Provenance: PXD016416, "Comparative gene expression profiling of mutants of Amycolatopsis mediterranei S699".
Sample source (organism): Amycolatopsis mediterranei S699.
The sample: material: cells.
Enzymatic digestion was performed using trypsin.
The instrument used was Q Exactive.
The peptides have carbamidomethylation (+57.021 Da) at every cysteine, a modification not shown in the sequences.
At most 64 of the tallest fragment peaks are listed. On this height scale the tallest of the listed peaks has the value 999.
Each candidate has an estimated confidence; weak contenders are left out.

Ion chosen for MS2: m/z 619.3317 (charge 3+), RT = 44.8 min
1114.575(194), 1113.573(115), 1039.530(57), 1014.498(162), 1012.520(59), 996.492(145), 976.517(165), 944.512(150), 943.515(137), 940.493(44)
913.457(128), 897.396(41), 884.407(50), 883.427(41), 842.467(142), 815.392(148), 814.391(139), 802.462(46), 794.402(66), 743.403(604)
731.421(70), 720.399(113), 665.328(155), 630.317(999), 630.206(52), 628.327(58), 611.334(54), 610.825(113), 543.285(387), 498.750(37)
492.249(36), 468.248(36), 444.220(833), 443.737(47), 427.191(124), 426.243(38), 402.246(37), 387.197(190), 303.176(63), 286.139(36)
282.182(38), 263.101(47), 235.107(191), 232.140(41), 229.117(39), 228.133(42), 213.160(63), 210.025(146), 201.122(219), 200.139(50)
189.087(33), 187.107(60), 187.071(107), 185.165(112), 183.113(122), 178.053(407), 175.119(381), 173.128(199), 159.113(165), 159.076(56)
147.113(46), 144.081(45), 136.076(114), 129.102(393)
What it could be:
  IKEAGEGEVTVISVGPDR (prob. 98%)
Theoretical neutral mass: 1854.9687 Da
Matched intensity: 64%
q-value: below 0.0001
Protein match: Electron transfer flavoprotein subunit beta (RAM_08400, A0A9R0U750)
Protein positions: 50-67
Organism: Amycolatopsis mediterranei
Labelled peaks:
  630.317 y6
  444.220 y4
  743.403 y7
  543.285 y5
  175.119 y1
  201.122 internal VT
  173.128 internal VT-CO
  387.197 y3
  159.113 internal SV-CO
  1014.498 b10
  944.512 y9 13C
  996.492 b10-H2O
  842.467 y8
  814.391 b8
  943.515 y9
  913.457 b9
  427.191 y4-NH3
  183.113 internal VT-H2O
  1113.573 b11
  185.165 internal VI-CO
  187.071 internal GE
  213.160 internal VI
  187.107 internal SV
  628.327 b6
  159.076 internal GE-CO
  229.117 internal EV
  498.750 b10-H2O++
  286.139 internal GEV